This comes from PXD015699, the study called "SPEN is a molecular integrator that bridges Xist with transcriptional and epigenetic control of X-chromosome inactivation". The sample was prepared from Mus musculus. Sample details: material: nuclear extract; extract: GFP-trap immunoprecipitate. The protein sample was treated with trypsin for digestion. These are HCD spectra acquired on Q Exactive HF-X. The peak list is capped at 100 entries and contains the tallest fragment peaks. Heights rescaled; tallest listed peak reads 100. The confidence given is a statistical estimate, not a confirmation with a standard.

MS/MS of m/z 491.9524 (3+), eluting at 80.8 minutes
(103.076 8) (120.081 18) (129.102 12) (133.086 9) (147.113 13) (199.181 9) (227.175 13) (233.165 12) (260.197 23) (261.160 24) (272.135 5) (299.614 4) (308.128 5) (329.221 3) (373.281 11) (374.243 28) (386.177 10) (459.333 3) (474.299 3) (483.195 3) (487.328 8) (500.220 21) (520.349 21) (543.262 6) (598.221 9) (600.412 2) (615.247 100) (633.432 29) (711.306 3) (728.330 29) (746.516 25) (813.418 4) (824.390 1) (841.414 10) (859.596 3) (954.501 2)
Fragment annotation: 120.081 is immonium F, 129.102 is y1-18, 147.113 is y1, 199.181 is internal LL-28, 227.175 is internal LL, 233.165 is internal LF-28, 260.197 is y2, 261.160 is internal LF, 272.135 is b2, 299.614 is b5-17(2+), 308.128 is b5(2+), 373.281 is y3, 374.243 is internal LLF, 386.177 is b3, 483.195 is b4-17, 487.328 is internal LLLF, 500.220 is b4, 520.349 is y4, 598.221 is b5-17, 615.247 is b5, 633.432 is y5, 711.306 is b6-17, 728.330 is b6, 746.516 is y6, 813.418 is a7, 824.390 is b7-17, 841.414 is b7, 859.596 is y7, 954.501 is b8
Rank 1: RDNNDLLLFILK, probability 0.99
Error: +0.2 ppm; Explained intensity: 93%; Protein: DNA replication licensing factor MCM2 (Mcm2, P97310); Residues: 826-837; Protein's organism: Mus musculus; Neutral mass: 1472.835 Da